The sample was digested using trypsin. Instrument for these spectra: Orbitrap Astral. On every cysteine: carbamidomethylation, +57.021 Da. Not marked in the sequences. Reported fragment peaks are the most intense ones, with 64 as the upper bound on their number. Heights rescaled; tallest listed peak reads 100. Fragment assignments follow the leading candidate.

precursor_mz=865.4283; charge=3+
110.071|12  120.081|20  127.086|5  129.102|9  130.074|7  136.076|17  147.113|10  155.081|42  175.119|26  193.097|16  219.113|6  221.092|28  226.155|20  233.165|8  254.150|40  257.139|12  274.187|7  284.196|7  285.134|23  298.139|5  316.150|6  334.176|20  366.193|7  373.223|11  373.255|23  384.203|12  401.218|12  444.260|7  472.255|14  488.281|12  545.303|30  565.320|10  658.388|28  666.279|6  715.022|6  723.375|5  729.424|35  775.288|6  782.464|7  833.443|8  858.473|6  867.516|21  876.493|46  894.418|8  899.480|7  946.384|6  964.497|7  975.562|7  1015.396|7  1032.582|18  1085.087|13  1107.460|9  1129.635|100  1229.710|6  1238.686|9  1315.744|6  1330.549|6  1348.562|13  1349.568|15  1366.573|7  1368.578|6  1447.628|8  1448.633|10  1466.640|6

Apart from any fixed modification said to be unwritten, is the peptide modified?
No, none to report.

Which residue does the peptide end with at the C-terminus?
Arginine, symbol R.

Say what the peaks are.
110.07 -> imm. H | 120.08 -> imm. F | 127.09 -> int(PG-CO) | 136.08 -> imm. Y | 155.08 -> int(PG) | 175.12 -> y1 | 193.10 -> a2 | 219.11 -> int(FA) | 221.09 -> b2 | 254.15 -> int(VPG) | 274.19 -> y2 | 334.18 -> b3 | 373.26 -> y3 | 401.22 -> int(PGVF) | 472.26 -> int(PGVFA) | 488.28 -> y4 | 545.30 -> y5 | 565.32 -> y11 2+ | 658.39 -> y6 | 729.42 -> y7 | 876.49 -> y8 | 975.56 -> y9 | 1032.58 -> y10 | 1107.46 -> b9 | 1129.64 -> y11 | 1315.74 -> y13 | 1348.56 -> b12-H2O | 1349.57 -> b12-H2O isotope | 1366.57 -> b12 | 1447.63 -> b13-H2O | 1448.63 -> b13-H2O isotope

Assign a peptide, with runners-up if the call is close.
GYIFVDDHCATSVPGVFAIGDVVR, 99%

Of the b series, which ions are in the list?
b2, b3, b9 and b12.